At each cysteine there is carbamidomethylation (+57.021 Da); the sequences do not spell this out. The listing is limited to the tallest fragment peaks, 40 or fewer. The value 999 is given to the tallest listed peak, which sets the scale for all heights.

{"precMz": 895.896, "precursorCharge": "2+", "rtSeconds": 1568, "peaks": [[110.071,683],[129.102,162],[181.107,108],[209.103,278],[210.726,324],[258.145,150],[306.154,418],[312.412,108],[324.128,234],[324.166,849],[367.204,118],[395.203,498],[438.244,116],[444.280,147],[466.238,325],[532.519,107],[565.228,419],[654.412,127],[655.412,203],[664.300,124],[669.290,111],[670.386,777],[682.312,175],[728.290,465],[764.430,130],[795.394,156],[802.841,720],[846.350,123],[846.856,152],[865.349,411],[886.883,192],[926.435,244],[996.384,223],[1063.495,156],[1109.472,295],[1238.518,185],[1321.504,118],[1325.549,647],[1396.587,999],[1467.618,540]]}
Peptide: VSHAASELMHYCEEK, probability 0.99
Bonds covered: 11 of 14; Protein match: Guanine nucleotide-binding protein subunit gamma (LOC116308490, A0A6P8JEE8); Protein positions: 32-46; Neutral mass: 1789.777 Da
Ion assignments:
* 110.071 = imm H
* 129.102 = y1-H2O
* 181.107 = int(HA-CO)
* 209.103 = int(HA)
* 258.145 = y2-H2O
* 306.154 = b3-H2O
* 324.166 = b3
* 395.203 = b4
* 438.244 = a5
* 466.238 = b5
* 565.228 = y4
* 664.300 = b7-H2O
* 682.312 = b7
* 728.290 = y5
* 795.394 = b8
* 802.841 = y13(2+)
* 846.350 = y14(2+)
* 846.856 = y14(2+) iso1
* 865.349 = y6
* 886.883 = precursor-H2O(2+)
* 926.435 = b9
* 996.384 = y7
* 1063.495 = b10
* 1109.472 = y8
* 1238.518 = y9
* 1325.549 = y10
* 1396.587 = y11
* 1467.618 = y12

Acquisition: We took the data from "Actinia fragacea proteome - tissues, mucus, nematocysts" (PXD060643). This sample is of Actinia fragacea origin. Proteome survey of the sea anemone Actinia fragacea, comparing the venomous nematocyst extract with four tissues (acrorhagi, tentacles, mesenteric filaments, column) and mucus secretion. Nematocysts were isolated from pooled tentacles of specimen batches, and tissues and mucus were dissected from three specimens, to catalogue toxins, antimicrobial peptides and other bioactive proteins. Sample details: material: nematocysts; extract: SDT buffer protein extract, trypsin digest. Protein digestion was performed with trypsin. The mass spectrometer was Q Exactive HF.